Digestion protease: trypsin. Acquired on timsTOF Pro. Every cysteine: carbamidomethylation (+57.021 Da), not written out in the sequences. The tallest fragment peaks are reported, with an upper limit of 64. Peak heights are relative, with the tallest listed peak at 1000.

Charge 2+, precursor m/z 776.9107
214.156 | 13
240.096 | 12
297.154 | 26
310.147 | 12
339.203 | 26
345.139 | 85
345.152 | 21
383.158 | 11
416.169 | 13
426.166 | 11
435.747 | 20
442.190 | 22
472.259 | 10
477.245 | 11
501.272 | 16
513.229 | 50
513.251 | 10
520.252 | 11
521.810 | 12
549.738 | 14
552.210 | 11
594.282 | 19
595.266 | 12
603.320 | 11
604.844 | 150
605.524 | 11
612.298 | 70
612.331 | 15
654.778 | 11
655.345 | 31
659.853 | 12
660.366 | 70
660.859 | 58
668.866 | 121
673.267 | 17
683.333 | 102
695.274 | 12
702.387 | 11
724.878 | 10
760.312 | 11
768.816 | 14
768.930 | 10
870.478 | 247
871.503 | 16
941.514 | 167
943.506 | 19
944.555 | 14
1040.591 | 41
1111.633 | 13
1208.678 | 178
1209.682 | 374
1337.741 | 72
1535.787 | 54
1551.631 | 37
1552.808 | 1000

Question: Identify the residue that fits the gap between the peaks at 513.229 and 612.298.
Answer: A difference of 99.069 is observed; it matches valine (V), residue mass 99.068.

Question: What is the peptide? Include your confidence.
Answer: SEQPAVAPAVNKGER
Conf.: 99%

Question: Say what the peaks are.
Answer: int(QPA) at 297.154 | int(PAVA) at 339.203 | b3 at 345.139 | y8^2 at 435.747 | b4 at 442.190 | y4-NH3 at 472.259 | b5 at 513.229 | b6-H2O at 594.282 | b6-NH3 at 595.266 | y5 at 603.320 | y12^2 at 604.844 | b6 at 612.298 | a7 at 655.345 | y13-H2O^2 at 659.853 | y13-NH3^2 at 660.366 | y13^2 at 668.866 | b7 at 683.333 | y6 at 702.387 | y14-NH3^2 at 724.878 | y8 at 870.478 | y9 at 941.514 | y10 at 1040.591 | y11 at 1111.633 | y12 at 1208.678 | prec at 1552.808

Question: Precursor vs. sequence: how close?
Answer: The calculated m/z is 776.9075, so the error is +4.1 ppm.

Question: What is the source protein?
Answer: Acetyltransferase component of pyruvate dehydrogenase complex (aceF, Q57D12), residues 125 to 139.

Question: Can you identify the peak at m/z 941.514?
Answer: Peak m/z 941.514 -> y9: the last 9 residues (APAVNKGER), charge 1+.